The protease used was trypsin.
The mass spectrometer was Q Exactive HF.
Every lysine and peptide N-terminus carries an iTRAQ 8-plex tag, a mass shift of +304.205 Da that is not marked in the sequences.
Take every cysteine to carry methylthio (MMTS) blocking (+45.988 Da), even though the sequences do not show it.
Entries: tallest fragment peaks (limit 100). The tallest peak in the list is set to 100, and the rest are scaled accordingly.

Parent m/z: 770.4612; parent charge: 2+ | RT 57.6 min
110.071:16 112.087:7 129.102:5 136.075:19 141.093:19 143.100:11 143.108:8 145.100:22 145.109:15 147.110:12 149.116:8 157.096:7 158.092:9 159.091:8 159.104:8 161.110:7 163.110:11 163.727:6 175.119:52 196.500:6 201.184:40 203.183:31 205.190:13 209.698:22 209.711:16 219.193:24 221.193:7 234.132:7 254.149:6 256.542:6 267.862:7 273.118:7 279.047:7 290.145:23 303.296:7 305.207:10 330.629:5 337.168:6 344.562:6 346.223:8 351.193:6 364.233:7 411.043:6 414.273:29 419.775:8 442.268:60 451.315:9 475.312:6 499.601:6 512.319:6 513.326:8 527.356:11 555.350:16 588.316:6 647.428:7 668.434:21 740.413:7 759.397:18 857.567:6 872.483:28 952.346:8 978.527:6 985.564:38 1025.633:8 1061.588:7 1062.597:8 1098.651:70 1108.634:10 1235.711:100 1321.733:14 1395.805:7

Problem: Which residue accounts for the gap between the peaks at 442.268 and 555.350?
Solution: Here the gap is 113.082, a match for leucine or isoleucine (L/I) with its residue mass of 113.084.

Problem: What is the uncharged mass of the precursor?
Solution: The value is 1538.908 Da, the product of (m/z − 1.00728) and 2.

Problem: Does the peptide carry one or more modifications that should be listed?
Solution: No modifications to list.

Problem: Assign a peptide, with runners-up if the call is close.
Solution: HLLLGLVAEDR 0.99

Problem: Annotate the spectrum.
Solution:
H immonium: 110.071
R-NH3 immonium: 112.087
y1-NH3: 158.092
y1: 175.119
y2-NH3: 273.118
y2: 290.145
a1: 414.273
b5++: 419.775
b1: 442.268
a2: 527.356
b2: 555.350
b3: 668.434
y7: 759.397
y8: 872.483
y9: 985.564
y10: 1098.651

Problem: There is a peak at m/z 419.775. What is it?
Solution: m/z 419.775 corresponds to b5++, i.e. the first 5 residues (HLLLG), charge 2+.